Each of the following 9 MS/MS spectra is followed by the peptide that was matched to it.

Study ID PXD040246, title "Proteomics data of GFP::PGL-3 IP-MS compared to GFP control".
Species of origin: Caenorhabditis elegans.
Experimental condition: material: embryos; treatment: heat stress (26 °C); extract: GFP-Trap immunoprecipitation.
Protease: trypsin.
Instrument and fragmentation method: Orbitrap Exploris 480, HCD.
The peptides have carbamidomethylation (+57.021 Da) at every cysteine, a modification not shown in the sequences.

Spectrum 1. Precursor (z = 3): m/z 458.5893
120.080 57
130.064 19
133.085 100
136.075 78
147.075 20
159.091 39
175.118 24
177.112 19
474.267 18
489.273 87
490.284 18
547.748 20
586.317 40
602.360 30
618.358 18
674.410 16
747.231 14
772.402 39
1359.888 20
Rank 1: KGLATDWLNSLR (probable, 90%)
Matched intensity: 41%; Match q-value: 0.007
Labelled peaks: immonium W = 159.09 | y1 = 175.12 | b4-NH3^2 = 177.11 | y4 = 489.27 | b6 = 586.32 | y5 = 602.36 | b7 = 772.40

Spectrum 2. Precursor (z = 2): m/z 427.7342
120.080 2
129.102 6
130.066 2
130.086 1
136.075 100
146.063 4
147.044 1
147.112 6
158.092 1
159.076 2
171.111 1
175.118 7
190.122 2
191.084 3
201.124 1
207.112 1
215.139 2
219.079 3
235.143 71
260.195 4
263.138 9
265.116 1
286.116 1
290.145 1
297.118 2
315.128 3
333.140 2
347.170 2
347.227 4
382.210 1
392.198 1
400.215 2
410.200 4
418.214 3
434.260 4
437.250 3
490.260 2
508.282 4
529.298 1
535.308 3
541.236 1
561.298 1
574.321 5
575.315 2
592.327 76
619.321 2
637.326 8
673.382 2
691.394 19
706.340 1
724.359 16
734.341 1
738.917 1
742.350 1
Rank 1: YVGTSSLK (secure, 99%)
Matched intensity: 77%; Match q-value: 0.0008
Labelled peaks: y1-H2O = 129.10 | y1-NH3 = 130.09 | immonium Y = 136.08 | y1 = 147.11 | int. GT = 159.08 | int. SL = 201.12 | a2 = 235.14 | y2 = 260.20 | b2 = 263.14 | int. GTSS = 333.14 | y3 = 347.23 | y4 = 434.26 | y5 = 535.31 | y6-H2O = 574.32 | y6 = 592.33 | y7-H2O = 673.38 | y7 = 691.39

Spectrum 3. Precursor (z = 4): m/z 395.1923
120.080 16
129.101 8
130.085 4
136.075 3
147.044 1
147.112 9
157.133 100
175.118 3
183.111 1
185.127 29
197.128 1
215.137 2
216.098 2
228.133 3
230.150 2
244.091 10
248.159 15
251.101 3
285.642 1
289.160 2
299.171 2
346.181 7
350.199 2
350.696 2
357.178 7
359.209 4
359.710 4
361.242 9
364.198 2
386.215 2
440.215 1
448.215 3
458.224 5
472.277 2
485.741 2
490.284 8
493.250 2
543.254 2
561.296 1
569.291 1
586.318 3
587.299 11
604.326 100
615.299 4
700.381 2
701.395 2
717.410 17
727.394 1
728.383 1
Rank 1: KTNHFVEGGDFGNR (probable, 90%)
Matched intensity: 9%; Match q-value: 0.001
Labelled peaks: immonium F = 120.08 | y1 = 175.12 | b2 = 230.15 | y2 = 289.16 | y3 = 346.18 | b6^2 = 364.20 | b9^2 = 485.74 | y4 = 493.25 | b10^2 = 543.25 | b6 = 727.39

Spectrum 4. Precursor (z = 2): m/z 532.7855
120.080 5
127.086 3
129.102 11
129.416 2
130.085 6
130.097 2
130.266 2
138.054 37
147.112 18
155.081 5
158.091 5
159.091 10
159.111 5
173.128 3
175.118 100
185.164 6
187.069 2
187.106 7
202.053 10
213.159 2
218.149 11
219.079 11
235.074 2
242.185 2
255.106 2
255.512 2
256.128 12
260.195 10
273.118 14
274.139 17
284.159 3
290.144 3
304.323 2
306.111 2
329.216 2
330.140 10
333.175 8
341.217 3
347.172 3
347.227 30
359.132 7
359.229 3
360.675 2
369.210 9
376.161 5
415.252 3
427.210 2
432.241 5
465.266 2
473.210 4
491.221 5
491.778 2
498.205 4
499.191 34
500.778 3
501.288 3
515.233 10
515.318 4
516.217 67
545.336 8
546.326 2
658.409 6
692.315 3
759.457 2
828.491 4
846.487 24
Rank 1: AM[+15.9949]STILVDAK (secure, 99%)
Matched intensity: 18%; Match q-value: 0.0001
Labelled peaks: y1-H2O = 129.10 | y1-NH3 = 130.09 | y1 = 147.11 | b2-CH4SO = 155.08 | y2 = 218.15 | b2 = 219.08 | b3 = 306.11 | y3 = 333.18 | y4 = 432.24 | y6 = 658.41 | y7 = 759.46 | y8 = 846.49

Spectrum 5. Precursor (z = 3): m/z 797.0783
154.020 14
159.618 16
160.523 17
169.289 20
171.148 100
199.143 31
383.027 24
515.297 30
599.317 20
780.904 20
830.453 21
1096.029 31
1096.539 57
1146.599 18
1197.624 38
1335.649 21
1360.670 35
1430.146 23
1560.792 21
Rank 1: VVDSDTLVSIYPDKNDLPGVSR (probable, 90%)
Matched intensity: 73%; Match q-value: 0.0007
Labelled peaks: a2 = 171.15 | b2 = 199.14 | y5 = 515.30 | y11^2 = 599.32 | y14^2 = 780.90 | y15^2 = 830.45 | y20^2 = 1096.03 | y20^2+i = 1096.54 | y11 = 1197.62 | y12 = 1360.67 | y14 = 1560.79

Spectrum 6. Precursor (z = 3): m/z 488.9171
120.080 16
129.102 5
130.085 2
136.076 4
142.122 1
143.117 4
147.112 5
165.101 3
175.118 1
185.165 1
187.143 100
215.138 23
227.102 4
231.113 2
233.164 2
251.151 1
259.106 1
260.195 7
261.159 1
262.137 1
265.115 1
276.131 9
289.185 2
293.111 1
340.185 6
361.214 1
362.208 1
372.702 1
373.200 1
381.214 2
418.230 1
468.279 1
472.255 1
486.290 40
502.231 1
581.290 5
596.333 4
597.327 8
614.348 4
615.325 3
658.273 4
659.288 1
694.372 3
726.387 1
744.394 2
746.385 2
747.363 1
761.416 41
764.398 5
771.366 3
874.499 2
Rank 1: IHDYELLYEAAK (probable, 90%)
Matched intensity: 10%; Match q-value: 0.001
Labelled peaks: y1-H2O = 129.10 | y1-NH3 = 130.09 | immonium Y = 136.08 | y1 = 147.11 | b2 = 251.15 | y3 = 289.19 | y4 = 418.23 | y5 = 581.29 | b5 = 658.27 | y6 = 694.37 | b6 = 771.37

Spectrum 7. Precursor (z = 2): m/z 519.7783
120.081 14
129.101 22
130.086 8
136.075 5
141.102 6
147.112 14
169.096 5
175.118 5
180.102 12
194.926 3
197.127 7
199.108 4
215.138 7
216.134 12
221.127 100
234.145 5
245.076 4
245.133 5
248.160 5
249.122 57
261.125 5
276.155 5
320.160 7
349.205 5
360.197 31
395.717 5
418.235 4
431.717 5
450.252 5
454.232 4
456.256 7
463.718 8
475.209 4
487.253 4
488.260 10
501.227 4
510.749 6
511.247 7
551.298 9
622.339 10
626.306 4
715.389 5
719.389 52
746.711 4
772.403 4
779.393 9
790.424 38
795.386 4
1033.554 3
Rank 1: TFAPATTTTK (secure, 99%)
Matched intensity: 71%; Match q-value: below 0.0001
Labelled peaks: immonium F = 120.08 | y1-H2O = 129.10 | y1-NH3 = 130.09 | int. AP-CO = 141.10 | y1 = 147.11 | int. AP = 169.10 | a2 = 221.13 | y2 = 248.16 | b2 = 249.12 | y5^2 = 276.16 | b3 = 320.16 | y3 = 349.21 | y7^2 = 360.20 | y8^2 = 395.72 | y4 = 450.25 | y5 = 551.30 | y6 = 622.34 | y7 = 719.39 | y8-H2O = 772.40 | y8 = 790.42

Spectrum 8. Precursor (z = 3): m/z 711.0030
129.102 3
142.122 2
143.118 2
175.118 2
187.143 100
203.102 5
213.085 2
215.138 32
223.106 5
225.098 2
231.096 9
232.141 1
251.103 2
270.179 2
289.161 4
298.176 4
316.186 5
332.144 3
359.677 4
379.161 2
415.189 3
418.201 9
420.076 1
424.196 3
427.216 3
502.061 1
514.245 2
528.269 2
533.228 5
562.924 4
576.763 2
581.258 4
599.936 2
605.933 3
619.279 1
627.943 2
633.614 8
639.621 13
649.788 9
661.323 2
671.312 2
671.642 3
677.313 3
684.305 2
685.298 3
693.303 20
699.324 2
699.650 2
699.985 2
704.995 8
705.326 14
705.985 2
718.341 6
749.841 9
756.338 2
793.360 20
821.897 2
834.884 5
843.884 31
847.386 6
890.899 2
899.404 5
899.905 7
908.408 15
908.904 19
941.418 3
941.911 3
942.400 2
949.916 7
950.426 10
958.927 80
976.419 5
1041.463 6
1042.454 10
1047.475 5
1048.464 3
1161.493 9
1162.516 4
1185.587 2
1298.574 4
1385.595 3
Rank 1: TLTETSLSHNAEEGKDEGGR (secure, 99%)
Matched intensity: 85%; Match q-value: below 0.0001
Labelled peaks: y1 = 175.12 | a2 = 187.14 | int. TE-CO = 203.10 | int. TE-H2O = 213.09 | b2 = 215.14 | int. SH = 225.10 | int. TE = 231.10 | y2 = 232.14 | y3 = 289.16 | b3-H2O = 298.18 | b3 = 316.19 | int. TET = 332.14 | y7^2 = 359.68 | y8-H2O^2 = 415.19 | y4 = 418.20 | y8^2 = 424.20 | b4-H2O = 427.22 | b5-H2O = 528.27 | y5 = 533.23 | y11^2 = 581.26 | y18^3 = 639.62 | y12^2 = 649.79 | y6 = 661.32 | y19^3 = 677.31 | y13-H2O^2 = 684.31 | y13^2 = 693.30 | p-H2O^3 = 705.00 | p-NH3^3 = 705.33 | y7 = 718.34 | y14^2 = 749.84 | y15^2 = 793.36 | y16-H2O^2 = 834.88 | y16^2 = 843.88 | y8 = 847.39 | y17-H2O^2 = 899.40 | y17-H2O^2+i = 899.91 | y17^2 = 908.41 | y17^2+i = 908.90 | b18-H2O^2 = 941.42 | b18-NH3^2 = 941.91 | y18-H2O^2 = 949.92 | b18^2 = 950.43 | y18^2 = 958.93 | y9 = 976.42 | y10 = 1047.48 | y11 = 1161.49 | y12 = 1298.57 | y13 = 1385.60

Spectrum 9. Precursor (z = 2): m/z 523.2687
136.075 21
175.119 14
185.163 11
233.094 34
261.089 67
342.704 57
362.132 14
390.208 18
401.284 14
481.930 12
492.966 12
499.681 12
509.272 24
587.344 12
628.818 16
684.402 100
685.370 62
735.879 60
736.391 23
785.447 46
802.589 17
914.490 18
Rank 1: METPADLLR (secure, 99%)
Matched intensity: 57%; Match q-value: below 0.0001
Labelled peaks: y1 = 175.12 | a2 = 233.09 | b2 = 261.09 | y6^2 = 342.70 | b3 = 362.13 | y3 = 401.28 | y5 = 587.34 | y6 = 684.40 | y7 = 785.45 | y8 = 914.49